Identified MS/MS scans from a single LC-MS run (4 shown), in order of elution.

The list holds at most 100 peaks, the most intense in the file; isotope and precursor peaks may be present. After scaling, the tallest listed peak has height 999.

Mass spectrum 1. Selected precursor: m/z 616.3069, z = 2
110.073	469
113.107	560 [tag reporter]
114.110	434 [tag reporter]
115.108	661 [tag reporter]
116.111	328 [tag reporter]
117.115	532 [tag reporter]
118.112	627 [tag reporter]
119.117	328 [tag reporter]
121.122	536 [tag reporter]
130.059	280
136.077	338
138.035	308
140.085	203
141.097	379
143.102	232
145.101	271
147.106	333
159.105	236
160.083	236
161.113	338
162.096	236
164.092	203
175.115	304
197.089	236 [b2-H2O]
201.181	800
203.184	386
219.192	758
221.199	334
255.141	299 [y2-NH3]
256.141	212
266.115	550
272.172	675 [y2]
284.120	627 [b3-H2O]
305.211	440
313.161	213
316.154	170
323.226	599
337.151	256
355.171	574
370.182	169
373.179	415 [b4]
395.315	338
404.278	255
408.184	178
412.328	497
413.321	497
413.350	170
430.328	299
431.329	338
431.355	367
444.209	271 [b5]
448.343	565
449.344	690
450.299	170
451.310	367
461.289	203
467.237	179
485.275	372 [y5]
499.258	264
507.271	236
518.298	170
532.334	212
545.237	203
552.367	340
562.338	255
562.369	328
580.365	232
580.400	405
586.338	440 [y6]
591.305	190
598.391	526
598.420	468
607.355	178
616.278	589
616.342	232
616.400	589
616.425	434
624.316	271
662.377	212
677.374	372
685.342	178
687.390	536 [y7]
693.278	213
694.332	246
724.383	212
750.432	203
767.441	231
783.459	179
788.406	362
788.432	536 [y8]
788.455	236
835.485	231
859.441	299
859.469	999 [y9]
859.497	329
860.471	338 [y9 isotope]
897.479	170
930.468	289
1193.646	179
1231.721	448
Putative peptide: (ac)-ATSAATTTAAAPR
Estimated confidence: very high

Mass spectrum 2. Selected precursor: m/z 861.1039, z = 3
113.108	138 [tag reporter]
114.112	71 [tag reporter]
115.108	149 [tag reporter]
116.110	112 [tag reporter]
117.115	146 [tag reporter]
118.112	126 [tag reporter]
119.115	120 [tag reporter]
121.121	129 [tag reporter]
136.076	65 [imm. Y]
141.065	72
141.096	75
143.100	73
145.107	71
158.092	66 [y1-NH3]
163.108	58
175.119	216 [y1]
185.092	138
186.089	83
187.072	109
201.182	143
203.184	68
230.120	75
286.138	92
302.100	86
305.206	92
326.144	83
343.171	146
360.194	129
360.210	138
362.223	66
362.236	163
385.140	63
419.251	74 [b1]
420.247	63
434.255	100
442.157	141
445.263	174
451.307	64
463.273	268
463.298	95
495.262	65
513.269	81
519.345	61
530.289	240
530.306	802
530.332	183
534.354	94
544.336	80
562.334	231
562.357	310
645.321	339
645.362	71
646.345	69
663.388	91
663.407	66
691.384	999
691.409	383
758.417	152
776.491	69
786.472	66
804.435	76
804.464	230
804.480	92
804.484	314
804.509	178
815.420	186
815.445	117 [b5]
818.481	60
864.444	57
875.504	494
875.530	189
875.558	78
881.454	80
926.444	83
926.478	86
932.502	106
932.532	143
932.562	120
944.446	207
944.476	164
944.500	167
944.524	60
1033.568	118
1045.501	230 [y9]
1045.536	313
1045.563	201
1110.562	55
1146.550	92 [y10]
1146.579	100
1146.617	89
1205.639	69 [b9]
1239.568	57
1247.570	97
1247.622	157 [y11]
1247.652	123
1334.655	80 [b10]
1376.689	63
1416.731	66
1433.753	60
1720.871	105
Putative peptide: (itraq8)-NGPLEYVAGETTVIEEIDGDR
Estimated confidence: high
Protein: PB1-like domain-containing protein (Ahy_A07g034068, A0A445CAU5)

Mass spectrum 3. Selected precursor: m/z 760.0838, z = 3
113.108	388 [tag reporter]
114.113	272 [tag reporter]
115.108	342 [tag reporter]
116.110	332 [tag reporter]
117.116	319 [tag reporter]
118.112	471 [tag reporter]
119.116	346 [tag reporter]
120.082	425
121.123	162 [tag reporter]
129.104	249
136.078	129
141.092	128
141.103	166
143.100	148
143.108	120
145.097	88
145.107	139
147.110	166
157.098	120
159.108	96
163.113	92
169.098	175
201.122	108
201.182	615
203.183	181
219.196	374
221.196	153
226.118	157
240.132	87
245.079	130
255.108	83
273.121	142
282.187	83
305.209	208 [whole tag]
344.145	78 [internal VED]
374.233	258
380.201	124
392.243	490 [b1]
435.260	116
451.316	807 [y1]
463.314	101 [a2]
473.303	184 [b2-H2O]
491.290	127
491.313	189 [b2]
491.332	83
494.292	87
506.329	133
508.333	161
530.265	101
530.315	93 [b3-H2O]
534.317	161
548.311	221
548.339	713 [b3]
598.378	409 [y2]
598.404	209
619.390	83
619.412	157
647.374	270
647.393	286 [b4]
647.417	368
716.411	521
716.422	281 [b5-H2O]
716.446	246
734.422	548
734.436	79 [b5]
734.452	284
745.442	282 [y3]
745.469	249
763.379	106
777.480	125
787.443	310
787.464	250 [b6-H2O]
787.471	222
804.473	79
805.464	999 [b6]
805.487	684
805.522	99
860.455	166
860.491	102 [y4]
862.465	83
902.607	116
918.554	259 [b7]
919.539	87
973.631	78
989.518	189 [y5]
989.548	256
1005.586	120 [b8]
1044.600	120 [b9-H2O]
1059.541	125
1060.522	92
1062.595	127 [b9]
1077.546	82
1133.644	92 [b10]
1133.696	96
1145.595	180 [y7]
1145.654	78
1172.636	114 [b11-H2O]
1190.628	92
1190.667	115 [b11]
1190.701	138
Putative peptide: (itraq8)-SVGVSAISGAGVEDFFK(itraq8)
Estimated confidence: very high
Protein: GPN-loop GTPase (Ahy_B10g101013, A0A444WYD6)

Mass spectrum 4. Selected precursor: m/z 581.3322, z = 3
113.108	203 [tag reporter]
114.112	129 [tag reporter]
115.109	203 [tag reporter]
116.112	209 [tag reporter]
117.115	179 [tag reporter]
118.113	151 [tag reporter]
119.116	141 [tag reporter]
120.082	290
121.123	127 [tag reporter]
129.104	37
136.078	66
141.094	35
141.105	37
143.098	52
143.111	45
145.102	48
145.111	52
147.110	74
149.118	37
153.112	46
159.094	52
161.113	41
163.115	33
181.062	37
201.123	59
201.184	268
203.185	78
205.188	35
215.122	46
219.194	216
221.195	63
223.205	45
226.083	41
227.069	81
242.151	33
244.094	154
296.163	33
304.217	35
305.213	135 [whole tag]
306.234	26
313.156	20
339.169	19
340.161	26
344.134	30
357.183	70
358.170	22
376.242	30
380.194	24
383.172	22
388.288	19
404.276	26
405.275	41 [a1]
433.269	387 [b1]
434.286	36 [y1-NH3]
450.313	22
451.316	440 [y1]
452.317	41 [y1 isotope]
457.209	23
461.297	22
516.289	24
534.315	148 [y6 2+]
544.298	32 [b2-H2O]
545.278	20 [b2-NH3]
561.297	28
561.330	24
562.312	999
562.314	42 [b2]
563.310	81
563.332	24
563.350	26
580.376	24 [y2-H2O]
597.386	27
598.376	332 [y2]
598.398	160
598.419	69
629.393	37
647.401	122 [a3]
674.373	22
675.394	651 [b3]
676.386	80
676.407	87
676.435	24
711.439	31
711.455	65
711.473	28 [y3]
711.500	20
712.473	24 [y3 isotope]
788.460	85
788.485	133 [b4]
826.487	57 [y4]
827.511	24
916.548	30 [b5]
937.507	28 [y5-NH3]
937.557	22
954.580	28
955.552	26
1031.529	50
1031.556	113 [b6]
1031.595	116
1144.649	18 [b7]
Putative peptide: (itraq8)-QELIQDLFK(itraq8)
Estimated confidence: very high

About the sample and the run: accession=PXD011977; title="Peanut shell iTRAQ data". Sample from Arachis hypogaea. Sample conditions: run type: fraction series; material: shell; extract: high-pH reversed-phase peptide fraction; itraq channels: mixed treatment conditions. The sample was digested using trypsin. Measured on TripleTOF 5600.